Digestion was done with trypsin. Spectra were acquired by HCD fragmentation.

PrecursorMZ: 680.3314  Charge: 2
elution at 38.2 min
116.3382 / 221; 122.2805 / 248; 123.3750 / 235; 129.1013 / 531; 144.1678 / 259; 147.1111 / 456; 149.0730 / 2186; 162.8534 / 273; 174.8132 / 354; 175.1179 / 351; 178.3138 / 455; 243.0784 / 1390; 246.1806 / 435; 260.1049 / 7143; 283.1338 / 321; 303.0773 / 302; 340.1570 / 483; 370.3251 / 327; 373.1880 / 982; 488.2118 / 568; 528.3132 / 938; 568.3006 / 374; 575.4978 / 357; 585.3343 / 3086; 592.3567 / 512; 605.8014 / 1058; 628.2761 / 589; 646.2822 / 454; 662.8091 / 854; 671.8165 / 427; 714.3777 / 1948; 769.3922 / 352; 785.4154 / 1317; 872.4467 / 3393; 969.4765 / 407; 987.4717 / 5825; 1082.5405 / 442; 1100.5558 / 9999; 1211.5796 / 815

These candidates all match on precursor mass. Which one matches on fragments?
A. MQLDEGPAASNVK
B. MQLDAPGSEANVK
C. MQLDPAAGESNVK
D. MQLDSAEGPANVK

D: MQLDSAEGPANVK. b and y ion matches: 8 for A, 8 for B, 8 for C and 13 for D.

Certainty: very high
What each peak is: 1100.5558: y11 | 260.1049: b2 | 987.4717: y10 | 872.4467: y9 | 585.3343: y6 | 714.3777: y7 | 243.0784: b2-NH3 | 785.4154: y8 | 605.8014: y12-H2O(2+) | 373.1880: b3 | 528.3132: y5 | 1211.5796: y12-NH3 | 628.2761: b6-H2O | 488.2118: b4 | 129.1013: y1-H2O | 147.1111: y1 | 646.2822: b6 | 1082.5405: y11-H2O | 246.1806: y2 | 671.8165: parent-NH3(2+) | 568.3006: y6-NH3